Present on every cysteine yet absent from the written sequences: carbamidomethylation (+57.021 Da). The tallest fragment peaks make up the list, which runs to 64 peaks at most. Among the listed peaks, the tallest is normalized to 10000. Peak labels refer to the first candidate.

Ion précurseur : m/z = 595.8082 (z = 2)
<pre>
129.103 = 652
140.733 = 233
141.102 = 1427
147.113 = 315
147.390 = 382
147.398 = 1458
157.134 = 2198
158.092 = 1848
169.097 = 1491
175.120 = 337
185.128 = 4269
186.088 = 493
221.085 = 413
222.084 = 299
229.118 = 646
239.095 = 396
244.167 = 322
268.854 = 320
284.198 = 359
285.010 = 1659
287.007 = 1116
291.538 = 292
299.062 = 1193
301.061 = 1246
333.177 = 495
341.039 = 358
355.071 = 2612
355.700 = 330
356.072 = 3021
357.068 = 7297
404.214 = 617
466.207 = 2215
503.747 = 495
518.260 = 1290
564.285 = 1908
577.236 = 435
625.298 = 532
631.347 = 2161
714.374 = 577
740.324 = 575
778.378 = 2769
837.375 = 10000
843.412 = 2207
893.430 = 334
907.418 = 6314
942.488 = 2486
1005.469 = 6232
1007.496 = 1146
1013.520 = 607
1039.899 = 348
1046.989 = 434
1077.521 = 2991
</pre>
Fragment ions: y1 147.113, y3 333.177, y4 404.214, y5 518.260, y6 631.347, y7 778.378, y8 907.418, y9++ 503.747, y10 1077.521, b2 185.128, b3 284.198, y1-H2O 129.103, y7-CH4SO 714.374, y9-CH4SO 942.488, y10-CH4SO 1013.520, a2 157.134
Proposed peptide: IAVEM(+15.99)LNAADK [almost certain, 99%]
Modified residues: oxidation on M5; Elemental formula: C50H87N13O18S; Calculated mass: 1189.6013 Da; Precursor error: +0.5 ppm; Intensity explained: 34%; Bonds covered: 9 of 10; Protein match: Engulfment and cell motility protein 1 (LOC113497273, A0A7E5VW33); Residues whose order the peaks leave open: A9-D10

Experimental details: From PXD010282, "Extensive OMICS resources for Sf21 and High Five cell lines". Organisms in this study: Spodoptera frugiperda and Trichoplusia ni. Conditions of this sample: strain: High Five; material: cells; extract: tryptic peptides, high pH reversed-phase prefractionated; method: MaxQuant Andromeda peak list, HCD FTMS. Peptides were generated by digestion with trypsin. These are deconvoluted peaks, so an ion of higher charge, the precursor included, can appear at its 1+ m/z.